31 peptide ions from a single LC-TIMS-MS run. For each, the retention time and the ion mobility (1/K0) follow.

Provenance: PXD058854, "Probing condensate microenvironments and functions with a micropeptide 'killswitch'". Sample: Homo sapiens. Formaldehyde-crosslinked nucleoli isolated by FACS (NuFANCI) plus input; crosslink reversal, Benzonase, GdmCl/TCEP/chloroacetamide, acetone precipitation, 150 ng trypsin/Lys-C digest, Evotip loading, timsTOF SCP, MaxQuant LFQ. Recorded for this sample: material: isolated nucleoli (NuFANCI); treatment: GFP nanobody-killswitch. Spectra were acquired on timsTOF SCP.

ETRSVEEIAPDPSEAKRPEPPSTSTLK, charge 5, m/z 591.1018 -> 1/K0 0.919, RT 26.4 min
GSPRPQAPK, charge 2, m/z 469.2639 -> 1/K0 0.815, RT 11.0 min
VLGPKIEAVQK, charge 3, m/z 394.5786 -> 1/K0 0.752, RT 22.4 min
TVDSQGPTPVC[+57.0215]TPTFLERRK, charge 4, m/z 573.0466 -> 1/K0 0.819, RT 30.6 min
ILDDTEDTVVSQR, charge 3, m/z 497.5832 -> 1/K0 0.805, RT 25.6 min
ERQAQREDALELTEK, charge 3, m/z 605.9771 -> 1/K0 0.822, RT 18.7 min
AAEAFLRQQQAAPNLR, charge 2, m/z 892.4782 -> 1/K0 1.140, RT 27.8 min
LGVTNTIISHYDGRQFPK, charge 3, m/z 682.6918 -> 1/K0 0.923, RT 34.5 min
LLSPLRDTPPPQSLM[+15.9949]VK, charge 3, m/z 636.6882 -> 1/K0 0.840, RT 36.3 min
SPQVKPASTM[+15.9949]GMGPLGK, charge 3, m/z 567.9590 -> 1/K0 0.844, RT 23.0 min
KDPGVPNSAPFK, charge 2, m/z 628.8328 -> 1/K0 0.909, RT 21.4 min
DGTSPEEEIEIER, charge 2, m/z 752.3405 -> 1/K0 0.991, RT 28.5 min
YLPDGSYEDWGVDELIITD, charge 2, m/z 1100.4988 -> 1/K0 1.210, RT 59.3 min
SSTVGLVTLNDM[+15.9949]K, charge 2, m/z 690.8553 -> 1/K0 0.974, RT 30.9 min
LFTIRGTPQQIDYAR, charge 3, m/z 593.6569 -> 1/K0 0.836, RT 34.8 min
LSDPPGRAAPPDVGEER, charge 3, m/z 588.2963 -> 1/K0 0.833, RT 19.8 min
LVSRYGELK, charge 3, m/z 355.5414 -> 1/K0 0.708, RT 17.4 min
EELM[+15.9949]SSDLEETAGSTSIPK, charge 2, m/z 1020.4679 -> 1/K0 1.152, RT 31.2 min
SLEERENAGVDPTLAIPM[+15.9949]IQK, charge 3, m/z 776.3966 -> 1/K0 0.903, RT 39.1 min
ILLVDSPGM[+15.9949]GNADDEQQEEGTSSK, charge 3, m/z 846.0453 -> 1/K0 0.943, RT 30.1 min
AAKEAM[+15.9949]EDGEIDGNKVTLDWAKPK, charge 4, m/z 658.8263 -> 1/K0 0.908, RT 29.6 min
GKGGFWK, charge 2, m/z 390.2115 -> 1/K0 0.717, RT 16.4 min
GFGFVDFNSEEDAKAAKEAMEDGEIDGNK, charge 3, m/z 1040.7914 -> 1/K0 1.195, RT 43.3 min
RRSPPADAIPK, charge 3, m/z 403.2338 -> 1/K0 0.761, RT 12.9 min
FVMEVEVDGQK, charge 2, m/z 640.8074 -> 1/K0 0.928, RT 33.2 min
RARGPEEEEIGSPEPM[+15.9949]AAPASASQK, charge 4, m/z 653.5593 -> 1/K0 0.930, RT 18.1 min
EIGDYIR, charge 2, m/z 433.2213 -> 1/K0 0.802, RT 24.8 min
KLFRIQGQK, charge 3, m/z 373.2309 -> 1/K0 0.697, RT 15.6 min
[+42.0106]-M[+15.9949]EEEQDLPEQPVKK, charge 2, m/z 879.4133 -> 1/K0 1.118, RT 21.9 min
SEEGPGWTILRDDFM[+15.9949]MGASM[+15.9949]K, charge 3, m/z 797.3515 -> 1/K0 0.926, RT 46.6 min
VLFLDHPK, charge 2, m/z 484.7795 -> 1/K0 0.830, RT 27.9 min